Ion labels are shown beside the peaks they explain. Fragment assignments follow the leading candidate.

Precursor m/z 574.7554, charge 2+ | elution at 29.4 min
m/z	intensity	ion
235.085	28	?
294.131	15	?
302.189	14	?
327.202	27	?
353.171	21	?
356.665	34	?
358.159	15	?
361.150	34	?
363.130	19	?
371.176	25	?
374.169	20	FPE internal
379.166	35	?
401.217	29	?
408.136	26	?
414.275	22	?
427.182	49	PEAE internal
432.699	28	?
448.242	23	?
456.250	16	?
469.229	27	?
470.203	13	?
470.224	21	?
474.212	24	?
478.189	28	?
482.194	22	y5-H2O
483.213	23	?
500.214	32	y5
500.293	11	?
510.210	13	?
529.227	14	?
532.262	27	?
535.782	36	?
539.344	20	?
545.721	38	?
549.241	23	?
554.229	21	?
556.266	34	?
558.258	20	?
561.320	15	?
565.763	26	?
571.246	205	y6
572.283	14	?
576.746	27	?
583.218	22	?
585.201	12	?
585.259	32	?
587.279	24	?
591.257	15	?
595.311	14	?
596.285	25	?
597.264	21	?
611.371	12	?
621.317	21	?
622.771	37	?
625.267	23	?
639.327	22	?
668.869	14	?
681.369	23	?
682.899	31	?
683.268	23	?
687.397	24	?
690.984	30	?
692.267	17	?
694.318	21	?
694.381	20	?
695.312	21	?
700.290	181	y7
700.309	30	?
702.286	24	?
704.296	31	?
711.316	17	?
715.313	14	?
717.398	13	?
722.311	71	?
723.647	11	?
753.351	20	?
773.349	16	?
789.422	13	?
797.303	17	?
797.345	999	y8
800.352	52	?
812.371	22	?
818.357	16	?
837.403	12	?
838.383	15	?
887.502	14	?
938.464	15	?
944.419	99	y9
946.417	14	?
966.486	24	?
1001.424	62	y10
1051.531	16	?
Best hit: FGFPEAETGHG
Est. probability: 99%
Other contenders: none in contention
Elemental formula: C52H69N13O17
Error: +2.4 ppm
Bond coverage: 6 of 10
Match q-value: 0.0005
Measured neutral mass: 1147.496 Da
Residues the ladder does not order: E7-G11

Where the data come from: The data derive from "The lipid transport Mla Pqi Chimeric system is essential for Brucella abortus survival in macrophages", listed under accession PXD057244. Sampled organism(s): Brucella abortus. Conditions of this sample: material: cell lysate; extract: Strep-tag affinity pull-down of MpcA (MagStrep XT beads). Protease for the digest: trypsin. Source instrument: timsTOF Pro.